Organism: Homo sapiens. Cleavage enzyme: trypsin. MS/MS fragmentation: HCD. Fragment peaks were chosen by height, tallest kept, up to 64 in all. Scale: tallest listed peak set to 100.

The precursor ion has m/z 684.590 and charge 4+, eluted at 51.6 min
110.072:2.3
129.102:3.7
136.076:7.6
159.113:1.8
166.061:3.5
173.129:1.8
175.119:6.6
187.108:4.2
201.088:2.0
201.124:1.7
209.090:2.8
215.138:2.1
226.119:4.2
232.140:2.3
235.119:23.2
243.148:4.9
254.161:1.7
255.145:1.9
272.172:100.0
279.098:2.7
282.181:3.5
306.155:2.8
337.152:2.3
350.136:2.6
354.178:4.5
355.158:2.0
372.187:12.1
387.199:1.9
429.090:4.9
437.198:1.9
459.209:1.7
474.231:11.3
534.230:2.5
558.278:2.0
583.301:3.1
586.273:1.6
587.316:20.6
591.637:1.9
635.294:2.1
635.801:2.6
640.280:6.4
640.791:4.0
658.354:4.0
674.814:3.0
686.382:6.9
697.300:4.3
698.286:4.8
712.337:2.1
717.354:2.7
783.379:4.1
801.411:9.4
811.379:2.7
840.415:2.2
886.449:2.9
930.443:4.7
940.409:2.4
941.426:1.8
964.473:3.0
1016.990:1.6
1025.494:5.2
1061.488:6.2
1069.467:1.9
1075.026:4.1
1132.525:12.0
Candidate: NKEPGAEEKFKEIAEAYDVLSDPR (confidence 90%)
Mods: none
Elemental formula: C120H187N31O42
Calculated monoisotopic mass: 2734.3450 Da
Cleavages seen: 10 of 23
Organism: Homo sapiens
Neutral mass: 2734.331 Da
Residues whose order the peaks leave open: N1-K2, P4-A16
Annotated peaks:
* 175.119 = y1
* 272.172 = y2
* 387.199 = y3
* 474.231 = y4
* 587.316 = y5
* 686.382 = y6
* 801.411 = y7
* 964.473 = y8
* 243.148 = b2
* 372.187 = b3
* 886.449 = b16^2
* 1025.494 = b18^2
* 1075.026 = b19^2
* 254.161 = y2-H2O
* 255.145 = y2-NH3
* 226.119 = b2-NH3
* 354.178 = b3-H2O
* 355.158 = b3-NH3
* 173.129 = int(LS-CO)
* 201.088 = int(AE)
* 201.124 = int(LS)
* 279.098 = int(YD)
* 350.136 = int(AYD)
* 136.076 = Imm-Y
Looks chimeric with: PHAMFAEFFGGR, charge 2, m/z 683.82; its peaks: y2 232.140, b2 235.119, b3 306.155, b4 437.198, y5 583.301, y6 712.337, y7 783.379, y8 930.443, y9 1061.488, y10 1132.525